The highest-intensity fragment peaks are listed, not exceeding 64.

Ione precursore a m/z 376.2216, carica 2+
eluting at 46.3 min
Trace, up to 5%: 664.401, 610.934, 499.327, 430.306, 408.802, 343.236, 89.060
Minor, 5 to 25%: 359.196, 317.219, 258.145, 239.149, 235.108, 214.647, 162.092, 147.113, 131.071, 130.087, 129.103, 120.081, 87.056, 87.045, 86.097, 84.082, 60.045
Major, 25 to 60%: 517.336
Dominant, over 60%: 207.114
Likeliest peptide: SFSIGLK
Match confidence: 0.99
Modifications: none | Chemical formula: C35H58N8O10 | Theoretical neutral mass: 750.4276 Da | Intensity explained: 80% | Bond coverage: 5 of 6 | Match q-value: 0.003 | From protein: asparagine synthase (glutamine-hydrolyzing) (PF3D7_0309500, O77330)
Assignments:
207.114 → a2
517.336 → y5
120.081 → imm F
317.219 → y3
86.097 → imm L/I
147.113 → y1
258.145 → internal-SIG
235.108 → b2
129.103 → y1-H2O
60.045 → a1
130.087 → y1-NH3
84.082 → imm K-NH3
430.306 → y4
664.401 → y6
499.327 → y5-H2O

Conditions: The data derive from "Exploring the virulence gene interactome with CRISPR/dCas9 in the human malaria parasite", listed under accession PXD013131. Sample organism: Plasmodium falciparum 3D7. Experimental condition: strain: 3D7. Cleaved with trypsin. Acquisition: HCD on Q Exactive HF-X.